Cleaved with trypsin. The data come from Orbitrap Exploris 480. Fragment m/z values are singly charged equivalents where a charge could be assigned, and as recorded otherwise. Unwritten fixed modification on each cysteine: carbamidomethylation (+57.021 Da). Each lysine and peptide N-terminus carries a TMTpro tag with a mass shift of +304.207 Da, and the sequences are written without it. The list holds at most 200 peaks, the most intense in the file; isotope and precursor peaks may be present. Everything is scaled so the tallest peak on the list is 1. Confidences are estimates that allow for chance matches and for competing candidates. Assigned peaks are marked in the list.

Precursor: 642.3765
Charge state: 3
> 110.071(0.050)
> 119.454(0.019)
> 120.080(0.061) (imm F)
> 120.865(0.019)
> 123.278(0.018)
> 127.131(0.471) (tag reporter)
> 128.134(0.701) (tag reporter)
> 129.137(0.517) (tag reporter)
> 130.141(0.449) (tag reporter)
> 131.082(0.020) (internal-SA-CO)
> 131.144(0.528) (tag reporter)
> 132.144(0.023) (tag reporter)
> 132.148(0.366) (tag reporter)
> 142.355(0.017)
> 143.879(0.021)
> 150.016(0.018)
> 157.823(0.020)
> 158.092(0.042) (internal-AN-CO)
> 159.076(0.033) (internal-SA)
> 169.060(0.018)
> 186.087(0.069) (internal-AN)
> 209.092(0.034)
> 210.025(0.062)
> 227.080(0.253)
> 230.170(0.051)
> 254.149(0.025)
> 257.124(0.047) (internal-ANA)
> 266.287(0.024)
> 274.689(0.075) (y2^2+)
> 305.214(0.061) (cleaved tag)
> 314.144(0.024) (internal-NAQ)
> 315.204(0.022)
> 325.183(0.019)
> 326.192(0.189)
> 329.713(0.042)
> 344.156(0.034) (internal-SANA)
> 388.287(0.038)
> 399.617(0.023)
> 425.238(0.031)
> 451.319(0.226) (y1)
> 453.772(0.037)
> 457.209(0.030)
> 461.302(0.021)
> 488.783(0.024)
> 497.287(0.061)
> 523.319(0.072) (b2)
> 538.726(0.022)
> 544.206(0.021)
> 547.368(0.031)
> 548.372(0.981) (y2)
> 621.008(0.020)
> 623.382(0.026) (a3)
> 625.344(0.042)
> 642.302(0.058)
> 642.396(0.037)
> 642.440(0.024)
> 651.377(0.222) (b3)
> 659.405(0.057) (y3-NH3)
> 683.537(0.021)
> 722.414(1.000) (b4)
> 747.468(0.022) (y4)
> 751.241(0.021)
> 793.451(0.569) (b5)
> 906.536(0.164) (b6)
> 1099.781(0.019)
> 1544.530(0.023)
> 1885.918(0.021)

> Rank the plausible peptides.
FAQAALSANAQPK (confidence 99%)

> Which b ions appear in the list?
b2, b3, b4, b5 and b6.

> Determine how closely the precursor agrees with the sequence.
Calculated m/z: 642.3749; error: +2.6 ppm.

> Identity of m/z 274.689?
The m/z 274.689 peak is y2^2+, meaning the last 2 residues (PK), charge 2+.